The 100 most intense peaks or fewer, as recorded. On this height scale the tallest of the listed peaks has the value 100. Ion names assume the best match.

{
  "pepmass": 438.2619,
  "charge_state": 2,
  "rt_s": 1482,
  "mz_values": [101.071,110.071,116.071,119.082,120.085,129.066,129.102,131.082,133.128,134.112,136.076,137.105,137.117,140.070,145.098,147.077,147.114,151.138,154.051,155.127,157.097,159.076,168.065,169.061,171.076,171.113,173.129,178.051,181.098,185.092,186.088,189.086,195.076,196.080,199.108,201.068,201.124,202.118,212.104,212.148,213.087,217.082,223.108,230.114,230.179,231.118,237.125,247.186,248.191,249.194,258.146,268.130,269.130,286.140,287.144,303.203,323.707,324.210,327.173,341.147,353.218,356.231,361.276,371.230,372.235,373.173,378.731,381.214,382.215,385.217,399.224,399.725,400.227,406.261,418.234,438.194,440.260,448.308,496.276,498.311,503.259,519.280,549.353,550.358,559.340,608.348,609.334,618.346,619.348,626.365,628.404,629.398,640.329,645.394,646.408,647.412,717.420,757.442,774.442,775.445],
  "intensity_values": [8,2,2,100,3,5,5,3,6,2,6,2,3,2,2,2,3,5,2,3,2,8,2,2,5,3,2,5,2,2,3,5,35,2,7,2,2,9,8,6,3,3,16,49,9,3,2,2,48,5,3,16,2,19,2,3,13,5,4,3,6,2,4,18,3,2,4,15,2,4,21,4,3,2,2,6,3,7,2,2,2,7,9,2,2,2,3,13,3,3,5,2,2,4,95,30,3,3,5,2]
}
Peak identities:
imm Q	101.071
y1-H2O	133.128
y1-NH3	134.112
y1	151.138
a2	202.118
b2-H2O	212.104
b2-NH3	213.087
b2	230.114
y2-H2O	230.179
b2 13C	231.118
y2	248.191
y2 13C	249.194
int(PTS-H2O)	268.130
int(PTS)	286.140
int(PTS) 13C	287.144
y6 2+	323.707
y6 2+ 13C	324.210
y3	361.276
y7-H2O 2+	378.731
int(PTSL)	399.224
int(PTSL) 13C	400.227
y4	448.308
int(PTSLP)	496.276
y5	549.353
y5 13C	550.358
y6	646.408
y6 13C	647.412
y7-NH3	757.442
Putative peptide: TQPTSLPK[+4.0251] (0.99)
Modifications: a SILAC label on K8; Calculated monoisotopic mass: 874.5062 Da; Share of listed intensity explained: 49%; Bonds covered: 6 of 7; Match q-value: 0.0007; Protein match: Microtubule-associated protein 4 (MAP4, P27816); Residues: 719-726; Measured neutral mass: 874.509 Da

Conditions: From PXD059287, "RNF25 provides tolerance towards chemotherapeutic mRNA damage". Taxon: Homo sapiens. The sample: strain: HAP1; material: cells; dose: 5 µM; time: 4 hours; extract: diGly (ubiquitin remnant) peptide enrichment. Protease used: trypsin. For these measurements the instrument was Q Exactive Plus and fragmentation was done by HCD.